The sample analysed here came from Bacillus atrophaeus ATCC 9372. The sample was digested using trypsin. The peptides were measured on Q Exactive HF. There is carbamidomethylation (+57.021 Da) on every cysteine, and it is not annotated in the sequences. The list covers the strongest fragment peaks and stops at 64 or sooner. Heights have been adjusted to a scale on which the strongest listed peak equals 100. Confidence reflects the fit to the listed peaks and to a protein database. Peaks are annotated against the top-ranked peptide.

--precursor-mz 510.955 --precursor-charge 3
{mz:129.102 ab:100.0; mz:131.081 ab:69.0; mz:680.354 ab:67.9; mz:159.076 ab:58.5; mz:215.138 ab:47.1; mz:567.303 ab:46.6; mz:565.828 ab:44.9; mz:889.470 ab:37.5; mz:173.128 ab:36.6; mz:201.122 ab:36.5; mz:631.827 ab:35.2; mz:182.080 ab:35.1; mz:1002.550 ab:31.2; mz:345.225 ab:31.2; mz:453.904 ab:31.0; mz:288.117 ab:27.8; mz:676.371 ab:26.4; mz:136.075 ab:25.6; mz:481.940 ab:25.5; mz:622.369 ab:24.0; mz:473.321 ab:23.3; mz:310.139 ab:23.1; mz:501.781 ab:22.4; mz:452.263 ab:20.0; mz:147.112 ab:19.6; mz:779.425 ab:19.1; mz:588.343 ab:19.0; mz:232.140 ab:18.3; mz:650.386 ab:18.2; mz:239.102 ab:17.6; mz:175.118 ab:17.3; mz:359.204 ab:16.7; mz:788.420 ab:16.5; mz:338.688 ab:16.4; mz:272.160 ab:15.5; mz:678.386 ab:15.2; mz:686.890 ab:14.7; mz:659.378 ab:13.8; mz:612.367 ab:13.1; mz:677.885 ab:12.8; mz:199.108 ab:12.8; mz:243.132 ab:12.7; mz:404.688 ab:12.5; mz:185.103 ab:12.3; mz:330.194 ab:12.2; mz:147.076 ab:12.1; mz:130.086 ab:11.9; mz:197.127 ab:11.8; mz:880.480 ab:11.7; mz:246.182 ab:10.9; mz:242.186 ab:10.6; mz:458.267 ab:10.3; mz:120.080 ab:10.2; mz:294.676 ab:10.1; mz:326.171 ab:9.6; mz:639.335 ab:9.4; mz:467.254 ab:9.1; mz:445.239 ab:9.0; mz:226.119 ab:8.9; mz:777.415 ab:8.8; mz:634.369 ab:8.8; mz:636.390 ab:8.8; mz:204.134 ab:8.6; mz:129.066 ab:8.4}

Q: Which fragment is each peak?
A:
- y1, 175.118
- y2, 232.140
- y3, 345.225
- y4, 473.321
- y5, 588.343
- y5^2, 294.676
- y6, 659.378
- y6^2, 330.194
- y7, 788.420
- y8, 889.470
- y8^2, 445.239
- y9, 1002.550
- y9^2, 501.781
- y10^2, 565.828
- y11^2, 622.369
- y12^2, 686.890
- y13^3, 481.940
- b2, 159.076
- b3, 288.117
- y12-H2O^2, 677.885
- a2, 131.081
- y12-H2O^2 13C, 678.386

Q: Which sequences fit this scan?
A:
#1 SAEIKLTEADKLGR (prob. 0.99)